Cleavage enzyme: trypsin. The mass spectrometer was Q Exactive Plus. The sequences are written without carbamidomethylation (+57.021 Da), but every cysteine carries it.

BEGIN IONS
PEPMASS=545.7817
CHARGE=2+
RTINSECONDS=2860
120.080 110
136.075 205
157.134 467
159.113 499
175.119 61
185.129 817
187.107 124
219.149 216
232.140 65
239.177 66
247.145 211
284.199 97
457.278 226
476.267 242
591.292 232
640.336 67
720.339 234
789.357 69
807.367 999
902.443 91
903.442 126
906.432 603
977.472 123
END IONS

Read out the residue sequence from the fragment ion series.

The uncharged mass of the precursor at m/z 545.7817 (2+) is 1089.549 Da.

For the y series, read from the C-terminus and start from water plus a proton (19.018):
y1 175.119: +156.101 = R
y2 232.140: +57.021 = G
y4 476.267: +244.127 = a gap that may be F + P, or L/I + M (this step gives no order)
y5 591.292: +115.025 = D
y6 720.339: +129.047 = E
y7 807.367: +87.028 = S
y8 906.432: +99.065 = V
y9 977.472: +71.040 = A
Last y ion to whole peptide (MH+): 113.08 = L/I

The b series goes from the N-terminus, and its starting value is a proton (1.007):
b2 185.129: +184.122 = a gap that may be A + L/I (this step gives no order)
b3 284.199: +99.070 = V

What the steps support is LAVSED[gap 244.127]GR; they leave the rest open. Any L could be I.

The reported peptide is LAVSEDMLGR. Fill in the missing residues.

Gap 244.127 -> ML (244.125)
Total: 1089.549 Da calculated, 1089.549 Da from the precursor.

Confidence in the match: 0.99
Fragment ions: 807.367 is y(7), 185.129 is b(2), 906.432 is y(8), 159.113 is int(VS-CO), 157.134 is a(2), 476.267 is y(4), 720.339 is y(6), 591.292 is y(5), 187.107 is int(VS), 977.472 is y(9), 284.199 is b(3), 789.357 is y(7)-H2O, 232.140 is y(2), 175.119 is y(1)